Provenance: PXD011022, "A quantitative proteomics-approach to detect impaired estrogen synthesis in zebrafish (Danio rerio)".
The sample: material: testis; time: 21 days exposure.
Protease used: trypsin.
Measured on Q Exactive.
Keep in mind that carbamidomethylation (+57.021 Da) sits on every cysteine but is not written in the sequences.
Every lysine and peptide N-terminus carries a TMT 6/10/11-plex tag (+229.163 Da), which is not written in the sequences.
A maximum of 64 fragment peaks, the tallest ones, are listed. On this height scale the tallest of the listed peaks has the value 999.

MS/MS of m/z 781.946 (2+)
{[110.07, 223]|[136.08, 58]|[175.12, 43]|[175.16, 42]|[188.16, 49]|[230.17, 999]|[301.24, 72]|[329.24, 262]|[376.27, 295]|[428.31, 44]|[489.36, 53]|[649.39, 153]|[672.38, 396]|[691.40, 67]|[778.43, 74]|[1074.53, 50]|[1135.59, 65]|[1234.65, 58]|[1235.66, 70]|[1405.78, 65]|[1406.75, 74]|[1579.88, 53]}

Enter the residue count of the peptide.
Number of residues: 9.

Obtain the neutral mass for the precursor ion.
1561.877 Da, calculated as (m/z − 1.00728) × 2.

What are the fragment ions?
376.27 (y1 +K); 489.36 (y2 +L); 649.39 (y3 +C); 778.43 (y4 +E); 1135.59 (y7 +EDI); 1234.65 (y8 +V); 329.24 (b1 +V); 428.31 (b2 +V); 672.38 (b4 +ED); 1074.53 (b7 +IEC); 301.24 (a1); 230.17 (cleaved tag); 1235.66 (y8 isotope)

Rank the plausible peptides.
VVEDIECLK
Posterior probability: 0.99

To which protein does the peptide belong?
NADH dehydrogenase [ubiquinone] 1 alpha subcomplex subunit 10, mitochondrial (ndufa10, Q6PBM0), residues 269 to 277.

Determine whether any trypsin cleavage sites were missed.
Zero missed sites.

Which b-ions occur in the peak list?
b1, b2, b4 and b7.